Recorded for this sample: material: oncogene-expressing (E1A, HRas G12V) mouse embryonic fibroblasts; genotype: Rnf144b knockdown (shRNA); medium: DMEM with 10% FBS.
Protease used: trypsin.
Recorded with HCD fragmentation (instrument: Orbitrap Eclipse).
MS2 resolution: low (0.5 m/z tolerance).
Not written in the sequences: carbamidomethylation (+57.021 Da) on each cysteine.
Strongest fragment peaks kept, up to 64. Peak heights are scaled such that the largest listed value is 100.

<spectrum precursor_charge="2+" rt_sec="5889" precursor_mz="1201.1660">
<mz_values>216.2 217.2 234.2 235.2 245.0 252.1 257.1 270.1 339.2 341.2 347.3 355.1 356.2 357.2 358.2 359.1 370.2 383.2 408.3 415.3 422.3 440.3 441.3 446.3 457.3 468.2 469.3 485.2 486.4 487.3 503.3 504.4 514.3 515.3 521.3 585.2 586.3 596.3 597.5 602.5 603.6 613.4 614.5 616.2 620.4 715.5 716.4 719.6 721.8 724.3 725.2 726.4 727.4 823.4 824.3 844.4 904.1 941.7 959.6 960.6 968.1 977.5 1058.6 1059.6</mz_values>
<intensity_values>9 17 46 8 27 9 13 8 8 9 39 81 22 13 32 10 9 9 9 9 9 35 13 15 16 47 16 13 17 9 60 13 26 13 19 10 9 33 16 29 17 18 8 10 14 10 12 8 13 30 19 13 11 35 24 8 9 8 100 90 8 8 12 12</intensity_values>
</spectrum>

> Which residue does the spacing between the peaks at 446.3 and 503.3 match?
The interval measures 57.0 and matches glycine (G), residue mass 57.0.

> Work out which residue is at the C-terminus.
Lysine (K)

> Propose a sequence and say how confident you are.
[-17.0265]-QDQIQQVVNHGLVPFLVGVLSK
Confidence: 99%

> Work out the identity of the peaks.
ion	m/z
y2	234.2
y3	347.3
y4	446.3
y5	503.3
y6	602.5
y7	715.5
y9	959.6
y10	1058.6
b3	355.1
b4	468.2
b5	596.3
b6	724.3
b7	823.4
y2-18	216.2
y2-17	217.2
b3 isotope	356.2
b4 isotope	469.3
y5 isotope	504.4
b5 isotope	597.5
b7 isotope	824.3

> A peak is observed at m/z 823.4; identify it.
m/z 823.4 is labelled b7, which refers to the first 7 residues (QDQIQQV), charge 1+.

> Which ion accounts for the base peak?
The identity of the m/z 959.6 peak is y9: the last 9 residues (PFLVGVLSK), charge 1+.